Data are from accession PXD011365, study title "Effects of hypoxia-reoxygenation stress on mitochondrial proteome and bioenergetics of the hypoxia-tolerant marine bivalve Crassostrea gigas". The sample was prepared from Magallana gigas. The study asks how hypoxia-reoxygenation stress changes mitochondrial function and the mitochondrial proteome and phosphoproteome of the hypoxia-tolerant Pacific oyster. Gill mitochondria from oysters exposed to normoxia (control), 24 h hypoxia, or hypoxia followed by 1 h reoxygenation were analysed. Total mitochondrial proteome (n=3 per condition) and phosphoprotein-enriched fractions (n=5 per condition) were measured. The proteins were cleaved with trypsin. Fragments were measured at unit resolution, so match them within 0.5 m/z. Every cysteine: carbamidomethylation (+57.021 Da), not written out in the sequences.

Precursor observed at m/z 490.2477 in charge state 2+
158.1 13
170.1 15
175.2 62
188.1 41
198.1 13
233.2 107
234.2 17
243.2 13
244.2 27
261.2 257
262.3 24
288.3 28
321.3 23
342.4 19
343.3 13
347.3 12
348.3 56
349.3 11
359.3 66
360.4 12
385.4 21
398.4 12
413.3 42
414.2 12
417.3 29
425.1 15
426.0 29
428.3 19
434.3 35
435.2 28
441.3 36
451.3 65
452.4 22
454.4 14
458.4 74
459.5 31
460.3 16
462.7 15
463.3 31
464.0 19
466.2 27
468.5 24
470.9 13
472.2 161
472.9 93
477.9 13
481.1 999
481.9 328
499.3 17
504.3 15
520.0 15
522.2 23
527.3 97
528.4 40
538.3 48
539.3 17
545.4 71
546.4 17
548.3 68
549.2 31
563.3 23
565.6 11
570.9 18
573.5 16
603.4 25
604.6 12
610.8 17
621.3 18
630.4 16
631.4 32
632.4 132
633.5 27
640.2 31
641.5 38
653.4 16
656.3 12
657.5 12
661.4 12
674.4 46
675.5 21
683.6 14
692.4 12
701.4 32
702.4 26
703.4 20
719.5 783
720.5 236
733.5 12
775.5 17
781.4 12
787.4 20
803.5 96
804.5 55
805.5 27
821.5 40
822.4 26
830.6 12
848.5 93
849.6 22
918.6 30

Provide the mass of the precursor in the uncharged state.
978.481 Da, i.e. (m/z − 1.00728) × 2.

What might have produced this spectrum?
MESSSVALR
Probability: 0.99

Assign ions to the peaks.
175.2: y1
288.3: y2
359.3: y3
458.4: y4
545.4: y5
632.4: y6
719.5: y7
848.5: y8
261.2: b2
348.3: b3
435.2: b4
522.2: b5
805.5: b8
527.3: y5-H2O
701.4: y7-H2O
417.3: b4-H2O
603.4: b6-H2O
674.4: b7-H2O
233.2: a2
481.1: p-H2O 2+
360.4: y3 isotope
459.5: y4 isotope
546.4: y5 isotope
604.6: b6-H2O isotope
633.5: y6 isotope
675.5: b7-H2O isotope
720.5: y7 isotope
849.6: y8 isotope

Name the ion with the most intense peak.
The peak at m/z 481.1 is assigned to p-H2O 2+, which represents the whole peptide after loss of water.